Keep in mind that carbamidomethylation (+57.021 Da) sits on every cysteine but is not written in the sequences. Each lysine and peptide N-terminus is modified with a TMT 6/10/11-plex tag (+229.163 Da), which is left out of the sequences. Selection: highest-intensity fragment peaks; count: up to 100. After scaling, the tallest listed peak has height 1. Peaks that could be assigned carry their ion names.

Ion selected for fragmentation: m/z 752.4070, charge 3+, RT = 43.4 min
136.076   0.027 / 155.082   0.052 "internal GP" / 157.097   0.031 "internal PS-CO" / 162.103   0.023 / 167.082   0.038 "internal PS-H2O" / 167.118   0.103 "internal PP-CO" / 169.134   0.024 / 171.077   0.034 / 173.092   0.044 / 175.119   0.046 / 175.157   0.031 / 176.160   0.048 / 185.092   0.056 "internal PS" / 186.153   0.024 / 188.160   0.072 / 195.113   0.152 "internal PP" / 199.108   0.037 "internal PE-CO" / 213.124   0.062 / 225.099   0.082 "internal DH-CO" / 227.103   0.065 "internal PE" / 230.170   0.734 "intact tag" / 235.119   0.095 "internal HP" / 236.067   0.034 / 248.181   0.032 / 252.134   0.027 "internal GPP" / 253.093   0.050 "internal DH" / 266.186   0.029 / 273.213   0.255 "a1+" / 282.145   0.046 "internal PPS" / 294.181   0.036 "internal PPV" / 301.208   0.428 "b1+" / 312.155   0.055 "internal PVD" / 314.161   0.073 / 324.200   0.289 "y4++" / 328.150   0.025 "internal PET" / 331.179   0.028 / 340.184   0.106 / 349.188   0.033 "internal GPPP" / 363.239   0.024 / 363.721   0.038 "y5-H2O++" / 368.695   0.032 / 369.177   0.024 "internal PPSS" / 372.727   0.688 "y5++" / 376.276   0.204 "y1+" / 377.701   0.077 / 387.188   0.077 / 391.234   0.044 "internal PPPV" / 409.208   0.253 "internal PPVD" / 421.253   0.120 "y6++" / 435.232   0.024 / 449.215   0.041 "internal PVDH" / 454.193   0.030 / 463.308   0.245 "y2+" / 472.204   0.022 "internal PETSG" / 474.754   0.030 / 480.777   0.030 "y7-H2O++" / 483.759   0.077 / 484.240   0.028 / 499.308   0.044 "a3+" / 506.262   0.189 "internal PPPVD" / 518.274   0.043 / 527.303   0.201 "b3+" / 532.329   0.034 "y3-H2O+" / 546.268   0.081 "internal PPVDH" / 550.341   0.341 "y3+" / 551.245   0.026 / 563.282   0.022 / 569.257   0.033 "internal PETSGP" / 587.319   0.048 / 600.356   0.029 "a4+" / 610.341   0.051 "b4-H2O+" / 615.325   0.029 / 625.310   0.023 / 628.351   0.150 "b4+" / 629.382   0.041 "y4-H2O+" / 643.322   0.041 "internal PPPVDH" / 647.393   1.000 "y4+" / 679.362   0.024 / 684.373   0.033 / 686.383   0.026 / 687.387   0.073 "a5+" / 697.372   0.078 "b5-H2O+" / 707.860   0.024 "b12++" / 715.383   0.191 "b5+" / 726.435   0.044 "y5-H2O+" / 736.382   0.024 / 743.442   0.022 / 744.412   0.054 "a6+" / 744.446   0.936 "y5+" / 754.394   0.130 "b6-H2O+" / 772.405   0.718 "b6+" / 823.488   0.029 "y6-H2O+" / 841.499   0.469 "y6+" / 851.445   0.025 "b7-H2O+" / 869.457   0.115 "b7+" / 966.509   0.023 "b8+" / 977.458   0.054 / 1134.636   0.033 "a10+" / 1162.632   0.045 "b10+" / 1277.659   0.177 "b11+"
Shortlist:
  APETSGPPPVDHPPPSSK 0.99
Modified residues: only the fixed ones
Calculated mass: 2254.1999 Da
Precursor mass error: -0.3 ppm
Organism: Mus musculus
Measured neutral mass: 2254.199 Da
Residues whose order the peaks leave open: P2-E3, P9-V10

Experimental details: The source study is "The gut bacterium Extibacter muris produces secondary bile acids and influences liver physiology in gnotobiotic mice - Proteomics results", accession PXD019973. Source organism: Mus musculus. Experimental condition: material: liver. Proteolysis: trypsin. The mass spectrometer used for acquisition was Q Exactive HF.